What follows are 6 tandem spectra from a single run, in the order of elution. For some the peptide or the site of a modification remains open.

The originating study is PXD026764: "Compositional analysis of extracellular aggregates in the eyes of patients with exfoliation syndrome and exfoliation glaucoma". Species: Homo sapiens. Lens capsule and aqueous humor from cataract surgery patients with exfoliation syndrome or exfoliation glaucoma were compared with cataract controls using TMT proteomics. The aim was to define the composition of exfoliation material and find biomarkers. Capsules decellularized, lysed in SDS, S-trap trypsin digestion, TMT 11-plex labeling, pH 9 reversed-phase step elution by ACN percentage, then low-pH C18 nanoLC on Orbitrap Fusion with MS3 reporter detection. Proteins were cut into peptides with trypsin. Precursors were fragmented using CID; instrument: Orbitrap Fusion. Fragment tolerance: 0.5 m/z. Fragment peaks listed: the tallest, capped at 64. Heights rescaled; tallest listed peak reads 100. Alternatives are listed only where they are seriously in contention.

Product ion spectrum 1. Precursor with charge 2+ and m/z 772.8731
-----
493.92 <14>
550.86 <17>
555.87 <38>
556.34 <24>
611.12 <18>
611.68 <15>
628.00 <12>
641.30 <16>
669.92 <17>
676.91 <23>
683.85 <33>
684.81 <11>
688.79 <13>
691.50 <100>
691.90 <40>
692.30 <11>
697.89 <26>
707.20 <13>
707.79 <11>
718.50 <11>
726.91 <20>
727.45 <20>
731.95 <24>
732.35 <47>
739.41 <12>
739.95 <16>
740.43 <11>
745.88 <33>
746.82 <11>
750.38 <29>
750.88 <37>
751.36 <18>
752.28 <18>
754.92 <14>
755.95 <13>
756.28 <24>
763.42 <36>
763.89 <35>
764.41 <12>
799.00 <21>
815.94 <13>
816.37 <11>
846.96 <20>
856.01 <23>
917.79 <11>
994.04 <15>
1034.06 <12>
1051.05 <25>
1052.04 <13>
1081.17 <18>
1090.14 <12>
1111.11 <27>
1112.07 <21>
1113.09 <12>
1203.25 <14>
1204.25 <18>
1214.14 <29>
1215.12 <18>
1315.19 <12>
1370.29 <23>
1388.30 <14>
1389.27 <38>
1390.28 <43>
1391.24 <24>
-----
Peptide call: (+229.16)-TYGFTGPQC(+57.02)ER
Reliability: confident
Mass error: +1.6 ppm
Explained intensity: 27%
Stretches of unproven order: P7-Q8, C9-E10
Marked peaks:
-----
493.92 <14> <b2>
550.86 <17> <b3>
555.87 <38> <?>
556.34 <24> <?>
611.12 <18> <?>
611.68 <15> <?>
628.00 <12> <?>
641.30 <16> <?>
669.92 <17> <a4>
676.91 <23> <?>
683.85 <33> <?>
684.81 <11> <?>
688.79 <13> <?>
691.50 <100> <?>
691.90 <40> <?>
692.30 <11> <?>
697.89 <26> <b4>
707.20 <13> <?>
707.79 <11> <?>
718.50 <11> <?>
726.91 <20> <?>
727.45 <20> <?>
731.95 <24> <?>
732.35 <47> <?>
739.41 <12> <?>
739.95 <16> <?>
740.43 <11> <?>
745.88 <33> <y6>
746.82 <11> <y6 13C>
750.38 <29> <?>
750.88 <37> <?>
751.36 <18> <?>
752.28 <18> <?>
754.92 <14> <?>
755.95 <13> <?>
756.28 <24> <?>
763.42 <36> <prec-H2O 2+>
763.89 <35> <?>
764.41 <12> <?>
799.00 <21> <b5>
815.94 <13> <?>
816.37 <11> <?>
846.96 <20> <y7>
856.01 <23> <b6>
917.79 <11> <?>
994.04 <15> <y8>
1034.06 <12> <y9-NH3>
1051.05 <25> <y9>
1052.04 <13> <y9 13C>
1081.17 <18> <b8>
1090.14 <12> <?>
1111.11 <27> <?>
1112.07 <21> <?>
1113.09 <12> <?>
1203.25 <14> <?>
1204.25 <18> <?>
1214.14 <29> <y10>
1215.12 <18> <y10 13C>
1315.19 <12> <?>
1370.29 <23> <b10>
1388.30 <14> <?>
1389.27 <38> <?>
1390.28 <43> <?>
1391.24 <24> <?>
-----

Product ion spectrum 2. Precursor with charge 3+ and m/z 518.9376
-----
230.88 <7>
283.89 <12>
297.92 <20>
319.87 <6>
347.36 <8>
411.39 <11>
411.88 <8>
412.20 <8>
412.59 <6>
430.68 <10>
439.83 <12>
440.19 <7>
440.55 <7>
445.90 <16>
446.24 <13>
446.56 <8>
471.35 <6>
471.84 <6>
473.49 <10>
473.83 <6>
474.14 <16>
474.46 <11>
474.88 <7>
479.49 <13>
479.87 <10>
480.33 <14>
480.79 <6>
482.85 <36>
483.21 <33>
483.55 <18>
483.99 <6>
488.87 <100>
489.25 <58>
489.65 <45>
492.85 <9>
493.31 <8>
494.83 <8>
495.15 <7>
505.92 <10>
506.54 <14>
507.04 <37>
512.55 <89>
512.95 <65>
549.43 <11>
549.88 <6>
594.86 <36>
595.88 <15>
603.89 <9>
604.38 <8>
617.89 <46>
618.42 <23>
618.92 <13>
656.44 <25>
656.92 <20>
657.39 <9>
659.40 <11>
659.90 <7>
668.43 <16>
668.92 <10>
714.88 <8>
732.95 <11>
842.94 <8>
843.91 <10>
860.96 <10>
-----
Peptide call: (+229.16)-MPHVQYIHTEA
Reliability: fairly confident
Mass error: +3.0 ppm
Explained intensity: 18%
Stretches of unproven order: M1-P2, H3-Q5, I7-H8
Marked peaks:
-----
230.88 <7> <?>
283.89 <12> <?>
297.92 <20> <?>
319.87 <6> <?>
347.36 <8> <?>
411.39 <11> <?>
411.88 <8> <b5 2+>
412.20 <8> <?>
412.59 <6> <?>
430.68 <10> <?>
439.83 <12> <?>
440.19 <7> <?>
440.55 <7> <?>
445.90 <16> <?>
446.24 <13> <?>
446.56 <8> <?>
471.35 <6> <?>
471.84 <6> <y8-H2O 2+>
473.49 <10> <?>
473.83 <6> <?>
474.14 <16> <?>
474.46 <11> <?>
474.88 <7> <?>
479.49 <13> <?>
479.87 <10> <?>
480.33 <14> <?>
480.79 <6> <?>
482.85 <36> <?>
483.21 <33> <?>
483.55 <18> <?>
483.99 <6> <?>
488.87 <100> <?>
489.25 <58> <b10 3+>
489.65 <45> <?>
492.85 <9> <?>
493.31 <8> <b6 2+>
494.83 <8> <?>
495.15 <7> <?>
505.92 <10> <?>
506.54 <14> <?>
507.04 <37> <?>
512.55 <89> <?>
512.95 <65> <prec-H2O 3+>
549.43 <11> <y9 2+>
549.88 <6> <?>
594.86 <36> <?>
595.88 <15> <?>
603.89 <9> <?>
604.38 <8> <?>
617.89 <46> <?>
618.42 <23> <b8 2+>
618.92 <13> <?>
656.44 <25> <?>
656.92 <20> <?>
657.39 <9> <?>
659.40 <11> <?>
659.90 <7> <b9-H2O 2+>
668.43 <16> <?>
668.92 <10> <b9 2+>
714.88 <8> <?>
732.95 <11> <?>
842.94 <8> <?>
843.91 <10> <?>
860.96 <10> <?>
-----

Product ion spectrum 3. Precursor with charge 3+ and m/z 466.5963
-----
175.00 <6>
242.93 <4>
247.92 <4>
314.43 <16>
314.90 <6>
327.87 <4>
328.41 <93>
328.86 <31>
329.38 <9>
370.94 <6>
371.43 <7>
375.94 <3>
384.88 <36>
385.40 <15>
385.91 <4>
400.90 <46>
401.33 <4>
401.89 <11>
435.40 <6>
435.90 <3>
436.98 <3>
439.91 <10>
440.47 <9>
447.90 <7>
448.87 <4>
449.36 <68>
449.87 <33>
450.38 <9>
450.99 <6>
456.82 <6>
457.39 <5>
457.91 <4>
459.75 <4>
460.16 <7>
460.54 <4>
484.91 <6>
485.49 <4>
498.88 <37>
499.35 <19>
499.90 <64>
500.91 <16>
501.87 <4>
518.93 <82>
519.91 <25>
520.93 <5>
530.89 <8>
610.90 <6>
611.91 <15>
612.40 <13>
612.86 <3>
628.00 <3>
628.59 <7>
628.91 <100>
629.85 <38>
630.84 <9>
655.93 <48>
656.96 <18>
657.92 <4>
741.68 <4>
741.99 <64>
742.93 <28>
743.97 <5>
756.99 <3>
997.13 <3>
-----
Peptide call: (+229.16)-AFAHLQ(+0.98)VPER
Reliability: leaning
Marked peaks:
-----
175.00 <6> <?>
242.93 <4> <?>
247.92 <4> <?>
314.43 <16> <?>
314.90 <6> <y5 2+>
327.87 <4> <?>
328.41 <93> <b4 2+>
328.86 <31> <?>
329.38 <9> <?>
370.94 <6> <?>
371.43 <7> <y6 2+>
375.94 <3> <?>
384.88 <36> <b5 2+>
385.40 <15> <?>
385.91 <4> <?>
400.90 <46> <y3>
401.33 <4> <?>
401.89 <11> <?>
435.40 <6> <?>
435.90 <3> <?>
436.98 <3> <?>
439.91 <10> <y7 2+>
440.47 <9> <?>
447.90 <7> <b2>
448.87 <4> <?>
449.36 <68> <b6 2+>
449.87 <33> <?>
450.38 <9> <?>
450.99 <6> <?>
456.82 <6> <?>
457.39 <5> <?>
457.91 <4> <?>
459.75 <4> <?>
460.16 <7> <?>
460.54 <4> <?>
484.91 <6> <?>
485.49 <4> <?>
498.88 <37> <b7 2+>
499.35 <19> <?>
499.90 <64> <y4>
500.91 <16> <?>
501.87 <4> <?>
518.93 <82> <b3>
519.91 <25> <b3 13C>
520.93 <5> <?>
530.89 <8> <?>
610.90 <6> <?>
611.91 <15> <?>
612.40 <13> <b9 2+>
612.86 <3> <?>
628.00 <3> <?>
628.59 <7> <?>
628.91 <100> <y5>
629.85 <38> <y5 13C>
630.84 <9> <?>
655.93 <48> <b4>
656.96 <18> <b4 13C>
657.92 <4> <?>
741.68 <4> <?>
741.99 <64> <y6>
742.93 <28> <y6 13C>
743.97 <5> <?>
756.99 <3> <?>
997.13 <3> <b7>
-----

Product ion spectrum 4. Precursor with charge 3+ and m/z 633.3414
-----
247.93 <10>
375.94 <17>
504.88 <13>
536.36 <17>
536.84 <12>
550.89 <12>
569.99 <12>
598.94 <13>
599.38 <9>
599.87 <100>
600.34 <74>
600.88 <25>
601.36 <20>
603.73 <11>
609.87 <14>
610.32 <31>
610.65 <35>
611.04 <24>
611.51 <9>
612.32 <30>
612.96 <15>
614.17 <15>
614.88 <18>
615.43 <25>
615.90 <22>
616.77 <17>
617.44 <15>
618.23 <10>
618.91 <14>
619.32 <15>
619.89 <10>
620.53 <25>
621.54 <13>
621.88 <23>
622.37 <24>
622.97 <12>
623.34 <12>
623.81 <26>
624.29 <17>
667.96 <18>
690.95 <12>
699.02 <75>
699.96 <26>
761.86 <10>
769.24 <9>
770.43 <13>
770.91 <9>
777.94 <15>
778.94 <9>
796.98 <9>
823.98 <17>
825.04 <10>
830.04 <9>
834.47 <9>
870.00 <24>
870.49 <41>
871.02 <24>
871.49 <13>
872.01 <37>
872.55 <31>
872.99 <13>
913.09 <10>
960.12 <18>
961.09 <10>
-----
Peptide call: (+229.16)-ILNEMRDQ(+0.98)YEK(+229.16)
Reliability: fairly confident
Mass error: +0.1 ppm
Explained intensity: 25%
Stretches of unproven order: I1-N3, R6-D7
Marked peaks:
-----
247.93 <10> <?>
375.94 <17> <y1>
504.88 <13> <y2>
536.36 <17> <?>
536.84 <12> <?>
550.89 <12> <?>
569.99 <12> <b3>
598.94 <13> <?>
599.38 <9> <?>
599.87 <100> <y7 2+>
600.34 <74> <?>
600.88 <25> <?>
601.36 <20> <?>
603.73 <11> <?>
609.87 <14> <?>
610.32 <31> <?>
610.65 <35> <?>
611.04 <24> <?>
611.51 <9> <?>
612.32 <30> <?>
612.96 <15> <?>
614.17 <15> <?>
614.88 <18> <?>
615.43 <25> <b8 2+>
615.90 <22> <?>
616.77 <17> <?>
617.44 <15> <?>
618.23 <10> <?>
618.91 <14> <?>
619.32 <15> <?>
619.89 <10> <?>
620.53 <25> <?>
621.54 <13> <?>
621.88 <23> <?>
622.37 <24> <?>
622.97 <12> <?>
623.34 <12> <?>
623.81 <26> <?>
624.29 <17> <?>
667.96 <18> <y3>
690.95 <12> <?>
699.02 <75> <b4>
699.96 <26> <b4 13C>
761.86 <10> <b10 2+>
769.24 <9> <?>
770.43 <13> <?>
770.91 <9> <?>
777.94 <15> <?>
778.94 <9> <?>
796.98 <9> <y4>
823.98 <17> <?>
825.04 <10> <?>
830.04 <9> <b5>
834.47 <9> <?>
870.00 <24> <?>
870.49 <41> <?>
871.02 <24> <?>
871.49 <13> <?>
872.01 <37> <?>
872.55 <31> <?>
872.99 <13> <?>
913.09 <10> <?>
960.12 <18> <?>
961.09 <10> <?>
-----

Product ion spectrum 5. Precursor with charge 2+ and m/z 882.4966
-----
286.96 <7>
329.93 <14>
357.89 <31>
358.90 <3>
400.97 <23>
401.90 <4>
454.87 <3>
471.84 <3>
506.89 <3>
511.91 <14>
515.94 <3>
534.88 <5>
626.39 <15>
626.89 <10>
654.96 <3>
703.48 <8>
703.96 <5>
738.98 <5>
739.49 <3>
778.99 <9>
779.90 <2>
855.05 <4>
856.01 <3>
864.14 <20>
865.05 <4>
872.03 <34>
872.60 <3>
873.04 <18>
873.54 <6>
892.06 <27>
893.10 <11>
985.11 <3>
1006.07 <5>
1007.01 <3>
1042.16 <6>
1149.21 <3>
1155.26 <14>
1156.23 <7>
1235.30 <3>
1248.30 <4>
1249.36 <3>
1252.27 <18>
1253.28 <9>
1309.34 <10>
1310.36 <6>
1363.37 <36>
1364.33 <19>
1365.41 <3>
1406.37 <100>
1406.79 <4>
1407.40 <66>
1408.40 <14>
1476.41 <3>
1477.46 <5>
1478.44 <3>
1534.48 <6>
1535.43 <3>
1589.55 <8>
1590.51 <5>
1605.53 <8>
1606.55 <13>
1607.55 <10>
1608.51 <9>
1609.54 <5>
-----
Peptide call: (+229.16)-GAPGPP(+15.99)GLP(+15.99)GSVDLLR
Reliability: leaning
Marked peaks:
-----
286.96 <7> <b1>
329.93 <14> <a2>
357.89 <31> <b2>
358.90 <3> <b2 13C>
400.97 <23> <y3>
401.90 <4> <y3 13C>
454.87 <3> <b3>
471.84 <3> <?>
506.89 <3> <?>
511.91 <14> <b4>
515.94 <3> <y4>
534.88 <5> <?>
626.39 <15> <y12 2+>
626.89 <10> <?>
654.96 <3> <y13 2+>
703.48 <8> <y14 2+>
703.96 <5> <b6-H2O>
738.98 <5> <y15 2+>
739.49 <3> <?>
778.99 <9> <b7>
779.90 <2> <b7 13C>
855.05 <4> <y8-NH3>
856.01 <3> <y8-NH3 13C>
864.14 <20> <a8>
865.05 <4> <?>
872.03 <34> <y8>
872.60 <3> <?>
873.04 <18> <?>
873.54 <6> <?>
892.06 <27> <b8>
893.10 <11> <b8 13C>
985.11 <3> <y9>
1006.07 <5> <?>
1007.01 <3> <?>
1042.16 <6> <y10>
1149.21 <3> <b11>
1155.26 <14> <y11>
1156.23 <7> <y11 13C>
1235.30 <3> <y12-NH3>
1248.30 <4> <b12>
1249.36 <3> <b12 13C>
1252.27 <18> <y12>
1253.28 <9> <y12 13C>
1309.34 <10> <y13>
1310.36 <6> <y13 13C>
1363.37 <36> <b13>
1364.33 <19> <b13 13C>
1365.41 <3> <?>
1406.37 <100> <y14>
1406.79 <4> <?>
1407.40 <66> <?>
1408.40 <14> <?>
1476.41 <3> <b14>
1477.46 <5> <y15>
1478.44 <3> <y15 13C>
1534.48 <6> <?>
1535.43 <3> <?>
1589.55 <8> <b15>
1590.51 <5> <b15 13C>
1605.53 <8> <?>
1606.55 <13> <?>
1607.55 <10> <?>
1608.51 <9> <?>
1609.54 <5> <?>
-----

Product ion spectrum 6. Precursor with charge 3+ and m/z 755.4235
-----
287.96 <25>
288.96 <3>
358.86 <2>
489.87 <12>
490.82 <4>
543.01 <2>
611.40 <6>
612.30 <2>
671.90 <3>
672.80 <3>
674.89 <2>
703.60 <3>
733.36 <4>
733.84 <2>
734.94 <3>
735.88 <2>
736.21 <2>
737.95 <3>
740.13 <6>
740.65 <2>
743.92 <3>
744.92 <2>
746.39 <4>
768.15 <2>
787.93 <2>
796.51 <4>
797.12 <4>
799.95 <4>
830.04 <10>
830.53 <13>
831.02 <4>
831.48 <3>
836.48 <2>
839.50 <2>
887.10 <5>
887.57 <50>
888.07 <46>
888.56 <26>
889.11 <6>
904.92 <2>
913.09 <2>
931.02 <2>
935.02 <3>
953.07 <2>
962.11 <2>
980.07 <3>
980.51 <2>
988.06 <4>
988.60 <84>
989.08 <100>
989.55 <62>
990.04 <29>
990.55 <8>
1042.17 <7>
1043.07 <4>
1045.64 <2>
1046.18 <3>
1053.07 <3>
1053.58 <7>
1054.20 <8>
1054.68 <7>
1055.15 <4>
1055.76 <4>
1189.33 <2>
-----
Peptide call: (+229.16)-ELAEQLEFIK(+229.16)N(+0.98)SDIR
Reliability: fairly confident
Mass error: +0.9 ppm
Explained intensity: 35%
Stretches of unproven order: L2-A3, E4-L6, S12-D13, I14-R15
Marked peaks:
-----
287.96 <25> <y2>
288.96 <3> <?>
358.86 <2> <b1>
489.87 <12> <y4>
490.82 <4> <y4 13C>
543.01 <2> <b3>
611.40 <6> <?>
612.30 <2> <?>
671.90 <3> <?>
672.80 <3> <?>
674.89 <2> <?>
703.60 <3> <?>
733.36 <4> <?>
733.84 <2> <?>
734.94 <3> <?>
735.88 <2> <?>
736.21 <2> <?>
737.95 <3> <?>
740.13 <6> <?>
740.65 <2> <?>
743.92 <3> <?>
744.92 <2> <?>
746.39 <4> <?>
768.15 <2> <?>
787.93 <2> <?>
796.51 <4> <?>
797.12 <4> <?>
799.95 <4> <?>
830.04 <10> <?>
830.53 <13> <b10 2+>
831.02 <4> <?>
831.48 <3> <?>
836.48 <2> <?>
839.50 <2> <?>
887.10 <5> <?>
887.57 <50> <b11 2+>
888.07 <46> <?>
888.56 <26> <?>
889.11 <6> <?>
904.92 <2> <?>
913.09 <2> <b6>
931.02 <2> <?>
935.02 <3> <?>
953.07 <2> <?>
962.11 <2> <y6>
980.07 <3> <?>
980.51 <2> <?>
988.06 <4> <?>
988.60 <84> <?>
989.08 <100> <b13 2+>
989.55 <62> <?>
990.04 <29> <?>
990.55 <8> <?>
1042.17 <7> <b7>
1043.07 <4> <b7 13C>
1045.64 <2> <?>
1046.18 <3> <?>
1053.07 <3> <?>
1053.58 <7> <?>
1054.20 <8> <?>
1054.68 <7> <?>
1055.15 <4> <?>
1055.76 <4> <?>
1189.33 <2> <b8>
-----